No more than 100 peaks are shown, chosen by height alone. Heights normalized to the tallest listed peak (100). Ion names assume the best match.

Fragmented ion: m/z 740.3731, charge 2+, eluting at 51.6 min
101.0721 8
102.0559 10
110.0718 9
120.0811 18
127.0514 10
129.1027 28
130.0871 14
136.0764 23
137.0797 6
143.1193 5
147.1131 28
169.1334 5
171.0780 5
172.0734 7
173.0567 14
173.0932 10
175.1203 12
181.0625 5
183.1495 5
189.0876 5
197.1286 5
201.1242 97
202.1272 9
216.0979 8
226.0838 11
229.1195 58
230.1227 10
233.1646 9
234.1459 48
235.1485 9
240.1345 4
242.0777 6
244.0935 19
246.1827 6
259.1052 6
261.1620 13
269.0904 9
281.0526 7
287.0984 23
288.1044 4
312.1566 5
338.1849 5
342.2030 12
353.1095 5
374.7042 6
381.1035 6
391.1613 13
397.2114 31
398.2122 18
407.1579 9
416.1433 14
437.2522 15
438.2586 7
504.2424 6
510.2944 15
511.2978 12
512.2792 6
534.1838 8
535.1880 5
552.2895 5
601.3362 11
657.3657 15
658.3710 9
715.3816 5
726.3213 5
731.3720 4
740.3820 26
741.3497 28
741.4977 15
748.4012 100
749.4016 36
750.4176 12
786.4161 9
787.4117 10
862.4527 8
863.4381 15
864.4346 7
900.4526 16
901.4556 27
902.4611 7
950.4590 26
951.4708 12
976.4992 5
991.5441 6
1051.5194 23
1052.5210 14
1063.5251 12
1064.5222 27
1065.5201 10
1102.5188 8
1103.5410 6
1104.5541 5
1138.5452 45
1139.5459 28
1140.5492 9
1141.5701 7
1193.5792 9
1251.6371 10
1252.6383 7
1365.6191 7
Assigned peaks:
| m/z | ion |
|---|---|
| 136.0764 | immonium Y |
| 137.0797 | immonium Y isotope |
| 175.1203 | y1 |
| 201.1242 | a2 |
| 202.1272 | a2 isotope |
| 229.1195 | b2 |
| 230.1227 | b2 isotope |
| 312.1566 | DPV internal |
| 338.1849 | y2 |
| 342.2030 | b3 |
| 374.7042 | y6++ |
| 437.2522 | y3 |
| 438.2586 | y3 isotope |
| 512.2792 | b5-H2O |
| 552.2895 | y4 |
| 731.3720 | prec-H2O++ |
| 748.4012 | y6 |
| 749.4016 | y6 isotope |
| 863.4381 | y7 |
| 864.4346 | y7 isotope |
| 950.4590 | y8 |
| 951.4708 | y8 isotope |
| 1051.5194 | y9 |
| 1052.5210 | y9 isotope |
| 1138.5452 | y10 |
| 1139.5459 | y10 isotope |
| 1140.5492 | y10 2nd isotope |
| 1251.6371 | y11 |
| 1252.6383 | y11 isotope |
Sequence: DILSTSDPVDVYR
P(correct): 99%
Formula: C64H102N16O24 | Monoisotopic mass: 1478.7253 Da | Intensity explained: 43% | Protein match: NADPH-dependent 1-acyldihydroxyacetone phosphate reductase (AYR1, P40471) | Residues whose order the peaks leave open: D1-I2, P8-V9

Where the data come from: The biological source of the sample is Saccharomyces cerevisiae. Conditions of this sample: material: mitochondria; genotype: fmp40 deletion; method: Orbitrap Exploris 480, DDA positive mode. Enzymatic digestion was performed using trypsin. Fragmentation by HCD.